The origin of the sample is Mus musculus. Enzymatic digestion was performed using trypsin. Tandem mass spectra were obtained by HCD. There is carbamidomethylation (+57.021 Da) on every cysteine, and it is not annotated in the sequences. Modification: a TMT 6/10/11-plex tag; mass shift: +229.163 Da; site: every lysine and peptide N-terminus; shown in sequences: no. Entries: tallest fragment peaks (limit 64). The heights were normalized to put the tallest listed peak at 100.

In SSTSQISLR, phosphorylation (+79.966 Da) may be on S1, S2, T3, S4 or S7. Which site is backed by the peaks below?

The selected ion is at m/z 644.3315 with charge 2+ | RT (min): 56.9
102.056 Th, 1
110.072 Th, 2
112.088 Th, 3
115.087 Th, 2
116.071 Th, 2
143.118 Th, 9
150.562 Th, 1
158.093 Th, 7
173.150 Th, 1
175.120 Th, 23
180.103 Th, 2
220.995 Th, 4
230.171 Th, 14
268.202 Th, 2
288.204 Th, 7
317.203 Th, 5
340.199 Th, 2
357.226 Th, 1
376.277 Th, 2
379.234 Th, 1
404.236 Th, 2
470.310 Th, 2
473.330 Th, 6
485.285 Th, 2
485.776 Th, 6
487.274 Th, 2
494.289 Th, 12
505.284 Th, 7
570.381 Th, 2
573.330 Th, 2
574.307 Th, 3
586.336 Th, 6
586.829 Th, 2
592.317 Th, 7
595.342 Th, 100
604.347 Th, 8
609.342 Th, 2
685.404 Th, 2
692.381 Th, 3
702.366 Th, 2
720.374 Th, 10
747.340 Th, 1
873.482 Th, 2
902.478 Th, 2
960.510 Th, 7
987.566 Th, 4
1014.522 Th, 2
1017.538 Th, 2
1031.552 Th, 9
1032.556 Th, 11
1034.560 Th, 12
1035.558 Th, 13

The modification lies on S7, hence SSTSQIS[Phospho]LR. b4 at 592.317 and b5 at 720.374: consistent with S7, not with S4. b3 at 505.284, b4 at 592.317 and b5 at 720.374 can be matched with the modification on S7, but not with it on T3. S7 accounts for b3 at 505.284, b4 at 592.317 and b5 at 720.374, which S2 cannot do.

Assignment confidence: high
Ion assignments: 595.342: parent-H3PO4++; 175.120: y1; 230.171: intact tag; 720.374: b5; 158.093: y1-NH3; 505.284: b3; 592.317: b4; 288.204: y2; 317.203: b1; 692.381: a5; 574.307: b4-H2O; 112.088: R-NH3 immonium; 902.478: b7-H3PO4; 873.482: y8-H3PO4; 404.236: b2; 685.404: y6-H3PO4; 487.274: b3-H2O; 702.366: b5-H2O; 470.310: y4-H3PO4; 357.226: y3-H3PO4